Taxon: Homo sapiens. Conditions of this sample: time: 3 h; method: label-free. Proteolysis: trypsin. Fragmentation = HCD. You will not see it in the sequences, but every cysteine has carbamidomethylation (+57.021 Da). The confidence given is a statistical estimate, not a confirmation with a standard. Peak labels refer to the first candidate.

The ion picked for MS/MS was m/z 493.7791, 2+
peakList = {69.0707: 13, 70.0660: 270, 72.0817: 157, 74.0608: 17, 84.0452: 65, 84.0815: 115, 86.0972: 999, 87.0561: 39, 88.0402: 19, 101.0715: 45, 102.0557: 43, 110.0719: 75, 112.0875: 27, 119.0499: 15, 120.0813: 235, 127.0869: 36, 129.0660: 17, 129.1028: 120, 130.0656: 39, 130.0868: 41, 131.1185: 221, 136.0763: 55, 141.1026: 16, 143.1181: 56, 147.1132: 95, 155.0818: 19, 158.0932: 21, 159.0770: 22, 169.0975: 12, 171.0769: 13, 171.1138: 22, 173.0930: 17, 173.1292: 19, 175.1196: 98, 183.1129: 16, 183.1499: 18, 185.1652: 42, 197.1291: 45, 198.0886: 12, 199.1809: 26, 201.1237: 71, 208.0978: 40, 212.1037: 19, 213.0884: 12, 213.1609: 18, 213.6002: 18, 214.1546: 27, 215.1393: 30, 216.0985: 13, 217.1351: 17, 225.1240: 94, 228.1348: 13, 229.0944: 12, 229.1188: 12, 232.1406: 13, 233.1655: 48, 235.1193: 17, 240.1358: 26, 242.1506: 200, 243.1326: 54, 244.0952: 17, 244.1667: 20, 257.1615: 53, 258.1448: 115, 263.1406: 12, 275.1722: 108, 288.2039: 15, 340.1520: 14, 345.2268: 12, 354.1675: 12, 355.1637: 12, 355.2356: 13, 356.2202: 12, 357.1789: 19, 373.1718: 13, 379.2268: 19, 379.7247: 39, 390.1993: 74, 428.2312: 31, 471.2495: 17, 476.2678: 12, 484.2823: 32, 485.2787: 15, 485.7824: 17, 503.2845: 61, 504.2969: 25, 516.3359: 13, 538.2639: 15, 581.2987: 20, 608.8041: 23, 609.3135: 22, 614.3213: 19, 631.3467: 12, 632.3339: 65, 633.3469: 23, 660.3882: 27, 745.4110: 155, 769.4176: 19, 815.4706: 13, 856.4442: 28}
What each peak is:
m/z 147.11: y1
m/z 275.17: y2
m/z 390.20: y3
m/z 503.28: y4
m/z 745.41: y6
m/z 242.15: b2
m/z 355.24: b3
m/z 484.28: b4
m/z 129.10: y1-H2O
m/z 130.09: y1-NH3
m/z 257.16: y2-H2O
m/z 258.14: y2-NH3
m/z 373.17: y3-NH3
m/z 614.32: y5-H2O
m/z 856.44: y7-NH3
m/z 428.23: y7-H2O++
m/z 225.12: b2-NH3
m/z 214.15: a2
m/z 201.12: int(ID-CO)
m/z 215.14: int(LE-CO)
m/z 216.10: int(DQ-CO)
m/z 229.12: int(ID)
m/z 243.13: int(LE)
m/z 244.10: int(DQ)
m/z 356.22: int(LEI)
m/z 357.18: int(IDQ)
m/z 471.25: int(LEID)
m/z 84.05: imm(E-H2O)
m/z 84.08: imm(K-NH3)
m/z 86.10: imm(L/I)
m/z 88.04: imm(D)
m/z 101.07: imm(Q)
m/z 102.06: imm(E)
Candidate peptides: {"LQLEIDQK": "90%"}
PTMs: none; Monoisotopic mass: 985.5444 Da; Precursor mass error: -0.8 ppm; Intensity explained: 54%